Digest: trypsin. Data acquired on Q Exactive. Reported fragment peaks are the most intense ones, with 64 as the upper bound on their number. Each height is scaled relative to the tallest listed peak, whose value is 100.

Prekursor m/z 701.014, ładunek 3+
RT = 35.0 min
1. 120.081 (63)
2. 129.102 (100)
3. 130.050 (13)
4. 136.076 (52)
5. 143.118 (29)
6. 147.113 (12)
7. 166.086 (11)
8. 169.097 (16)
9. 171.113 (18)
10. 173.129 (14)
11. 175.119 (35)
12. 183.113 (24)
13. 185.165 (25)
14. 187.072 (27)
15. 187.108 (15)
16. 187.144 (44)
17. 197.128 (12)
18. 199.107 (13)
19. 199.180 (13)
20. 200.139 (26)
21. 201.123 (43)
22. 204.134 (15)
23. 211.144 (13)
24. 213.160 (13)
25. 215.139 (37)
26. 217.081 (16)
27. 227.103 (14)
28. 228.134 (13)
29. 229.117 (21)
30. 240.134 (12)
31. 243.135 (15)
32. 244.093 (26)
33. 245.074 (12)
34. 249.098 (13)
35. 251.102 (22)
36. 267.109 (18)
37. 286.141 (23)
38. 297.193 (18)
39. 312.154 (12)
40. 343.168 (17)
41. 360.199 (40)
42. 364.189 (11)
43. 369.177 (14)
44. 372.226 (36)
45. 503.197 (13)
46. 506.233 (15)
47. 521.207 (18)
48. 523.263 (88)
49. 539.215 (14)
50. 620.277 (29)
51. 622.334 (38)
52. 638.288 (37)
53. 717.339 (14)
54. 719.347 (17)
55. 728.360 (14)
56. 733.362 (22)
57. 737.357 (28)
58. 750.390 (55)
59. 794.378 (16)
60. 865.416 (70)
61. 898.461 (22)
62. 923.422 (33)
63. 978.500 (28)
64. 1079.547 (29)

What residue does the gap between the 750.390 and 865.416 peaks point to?
Spacing 115.026 -> aspartate (D), residue mass 115.027.

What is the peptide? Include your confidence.
EHGNTVVGEVTLDQVYGGAR
Posterior probability: 0.99

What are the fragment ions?
136.076 imm Y | 173.129 internal-TV-CO | 175.119 y1 | 183.113 internal-TV-H2O | 187.072 internal-GE | 187.144 internal-TL-CO | 197.128 internal-TL-H2O | 200.139 internal-QV-CO | 201.123 internal-TV | 215.139 internal-TL | 228.134 internal-QV | 229.117 internal-EV | 244.093 internal-DQ | 249.098 b2-H2O | 267.109 b2 | 286.141 internal-VGE | 360.199 y4 | 506.233 y5-NH3 | 521.207 b5-H2O | 523.263 y5 | 620.277 b6-H2O | 622.334 y6 | 638.288 b6 | 719.347 b7-H2O | 733.362 y7-NH3 | 737.357 b7 | 750.390 y7 | 794.378 b8 | 865.416 y8 | 923.422 b9 | 978.500 y9 | 1079.547 y10

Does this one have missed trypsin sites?
Missed sites: 0.

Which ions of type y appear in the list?
y1, y4, y5, y6, y7, y8, y9 and y10.

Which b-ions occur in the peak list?
b2, b6, b7, b8 and b9.